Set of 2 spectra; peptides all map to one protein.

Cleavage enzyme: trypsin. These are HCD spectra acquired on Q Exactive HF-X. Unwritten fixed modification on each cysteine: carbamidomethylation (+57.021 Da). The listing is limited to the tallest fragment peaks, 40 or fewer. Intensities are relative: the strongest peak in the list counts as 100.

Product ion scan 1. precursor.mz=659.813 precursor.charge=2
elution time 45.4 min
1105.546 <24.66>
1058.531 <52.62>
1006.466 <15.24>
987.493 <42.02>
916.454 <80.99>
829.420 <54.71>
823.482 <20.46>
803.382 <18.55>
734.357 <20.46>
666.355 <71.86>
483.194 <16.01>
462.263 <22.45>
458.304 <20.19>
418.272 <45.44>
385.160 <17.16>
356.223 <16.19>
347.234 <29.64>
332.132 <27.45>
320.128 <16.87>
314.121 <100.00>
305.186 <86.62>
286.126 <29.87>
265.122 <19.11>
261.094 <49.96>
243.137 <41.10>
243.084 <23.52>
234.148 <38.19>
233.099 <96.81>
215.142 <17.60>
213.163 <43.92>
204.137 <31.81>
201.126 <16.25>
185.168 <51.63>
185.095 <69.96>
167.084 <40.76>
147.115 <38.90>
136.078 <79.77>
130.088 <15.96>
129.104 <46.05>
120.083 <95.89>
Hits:
1) EMAASYGFDISK	99%
Interpreted peaks: y1 at 147.115, y2 at 234.148, y3 at 347.234, y4 at 462.263, y6 at 666.355, y7 at 829.420, y8 at 916.454, y9 at 987.493, y10 at 1058.531, b2 at 261.094, b3 at 332.132, y1-H2O at 129.104, y1-NH3 at 130.088, b2-H2O at 243.084, b3-H2O at 314.121, b4-H2O at 385.160, a2 at 233.099, internal IS at 201.126, internal GFD at 320.128, internal YGFD at 483.194, Imm-F at 120.083, Imm-Y at 136.078

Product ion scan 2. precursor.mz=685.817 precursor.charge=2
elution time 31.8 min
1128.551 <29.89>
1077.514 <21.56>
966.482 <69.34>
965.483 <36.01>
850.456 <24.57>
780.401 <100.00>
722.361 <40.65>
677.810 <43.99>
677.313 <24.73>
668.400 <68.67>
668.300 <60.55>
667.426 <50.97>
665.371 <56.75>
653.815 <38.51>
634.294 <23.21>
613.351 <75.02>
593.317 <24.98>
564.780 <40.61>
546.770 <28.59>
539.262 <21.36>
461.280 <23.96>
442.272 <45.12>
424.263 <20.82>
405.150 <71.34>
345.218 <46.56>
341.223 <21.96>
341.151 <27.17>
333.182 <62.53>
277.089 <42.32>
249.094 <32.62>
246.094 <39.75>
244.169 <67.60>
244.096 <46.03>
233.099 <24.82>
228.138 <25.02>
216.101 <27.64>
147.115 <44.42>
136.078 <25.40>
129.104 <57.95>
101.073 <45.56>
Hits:
1) M(+15.99)EQWN(+0.98)GFKGEK	99%
Interpreted peaks: y1 at 147.115, y3 at 333.182, y4 at 461.280, y6 at 665.371, y7 at 780.401, y8 at 966.482, b2 at 277.089, b3 at 405.150, y1-H2O at 129.104, y9-NH3 at 1077.514, y9-NH3(2+) at 539.262, b3-CH4SO at 341.151, a2 at 249.094, p-CH4SO(2+) at 653.815, Imm-Q at 101.073

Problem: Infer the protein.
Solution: Formate acetyltransferase (pflB, A0AAW8RFT6, Carnobacterium divergens).

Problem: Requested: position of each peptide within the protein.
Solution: MEQWNGFKGEK (1-11), EMAASYGFDISK (224-235).

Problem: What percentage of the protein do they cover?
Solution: The sequence coverage is 23 of 748 residues, equal to 3%.